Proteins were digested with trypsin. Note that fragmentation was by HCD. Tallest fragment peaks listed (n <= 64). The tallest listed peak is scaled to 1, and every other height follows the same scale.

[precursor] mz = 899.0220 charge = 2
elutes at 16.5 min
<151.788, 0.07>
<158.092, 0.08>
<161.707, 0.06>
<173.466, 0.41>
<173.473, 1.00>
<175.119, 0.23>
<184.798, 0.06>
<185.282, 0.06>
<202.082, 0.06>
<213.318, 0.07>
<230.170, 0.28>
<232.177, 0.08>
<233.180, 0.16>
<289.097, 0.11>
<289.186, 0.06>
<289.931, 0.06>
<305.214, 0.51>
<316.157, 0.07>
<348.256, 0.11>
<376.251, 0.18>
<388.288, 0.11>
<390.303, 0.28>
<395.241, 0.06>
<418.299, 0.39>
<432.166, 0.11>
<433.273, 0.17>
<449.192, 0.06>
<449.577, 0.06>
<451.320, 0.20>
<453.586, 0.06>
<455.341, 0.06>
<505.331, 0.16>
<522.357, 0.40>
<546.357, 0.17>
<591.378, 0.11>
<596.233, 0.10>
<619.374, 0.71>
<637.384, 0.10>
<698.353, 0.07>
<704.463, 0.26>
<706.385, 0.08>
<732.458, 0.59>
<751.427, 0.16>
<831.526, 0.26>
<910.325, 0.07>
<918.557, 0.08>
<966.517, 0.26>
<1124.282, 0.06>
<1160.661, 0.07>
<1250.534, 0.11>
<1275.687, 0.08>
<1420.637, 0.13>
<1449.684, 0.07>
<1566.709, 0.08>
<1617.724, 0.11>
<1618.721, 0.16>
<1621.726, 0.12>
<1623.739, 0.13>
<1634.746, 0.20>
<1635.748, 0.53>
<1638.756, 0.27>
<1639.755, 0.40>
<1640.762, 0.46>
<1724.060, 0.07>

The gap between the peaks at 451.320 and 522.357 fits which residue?
A residue mass of 71.037, that of alanine (A), matches the observed gap of 71.037.

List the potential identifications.
  [+304.2054]-LSNIVSQNDAK[+304.2054], probability 99%

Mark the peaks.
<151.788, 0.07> [?]
<158.092, 0.08> [?]
<161.707, 0.06> [?]
<173.466, 0.41> [?]
<173.473, 1.00> [?]
<175.119, 0.23> [?]
<184.798, 0.06> [?]
<185.282, 0.06> [?]
<202.082, 0.06> [?]
<213.318, 0.07> [?]
<230.170, 0.28> [?]
<232.177, 0.08> [?]
<233.180, 0.16> [?]
<289.097, 0.11> [?]
<289.186, 0.06> [?]
<289.931, 0.06> [?]
<305.214, 0.51> [whole tag]
<316.157, 0.07> [?]
<348.256, 0.11> [?]
<376.251, 0.18> [?]
<388.288, 0.11> [?]
<390.303, 0.28> [a1]
<395.241, 0.06> [?]
<418.299, 0.39> [b1]
<432.166, 0.11> [?]
<433.273, 0.17> [?]
<449.192, 0.06> [?]
<449.577, 0.06> [?]
<451.320, 0.20> [y1]
<453.586, 0.06> [?]
<455.341, 0.06> [?]
<505.331, 0.16> [b2]
<522.357, 0.40> [y2]
<546.357, 0.17> [?]
<591.378, 0.11> [a3]
<596.233, 0.10> [?]
<619.374, 0.71> [b3]
<637.384, 0.10> [y3]
<698.353, 0.07> [?]
<704.463, 0.26> [a4]
<706.385, 0.08> [?]
<732.458, 0.59> [b4]
<751.427, 0.16> [y4]
<831.526, 0.26> [b5]
<910.325, 0.07> [?]
<918.557, 0.08> [b6]
<966.517, 0.26> [y6]
<1124.282, 0.06> [?]
<1160.661, 0.07> [b8]
<1250.534, 0.11> [?]
<1275.687, 0.08> [b9]
<1420.637, 0.13> [?]
<1449.684, 0.07> [?]
<1566.709, 0.08> [?]
<1617.724, 0.11> [?]
<1618.721, 0.16> [?]
<1621.726, 0.12> [?]
<1623.739, 0.13> [?]
<1634.746, 0.20> [?]
<1635.748, 0.53> [?]
<1638.756, 0.27> [?]
<1639.755, 0.40> [?]
<1640.762, 0.46> [?]
<1724.060, 0.07> [?]

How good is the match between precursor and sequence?
Compared with the calculated m/z (899.0199), the error amounts to +2.3 ppm.

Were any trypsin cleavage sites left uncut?
There are none.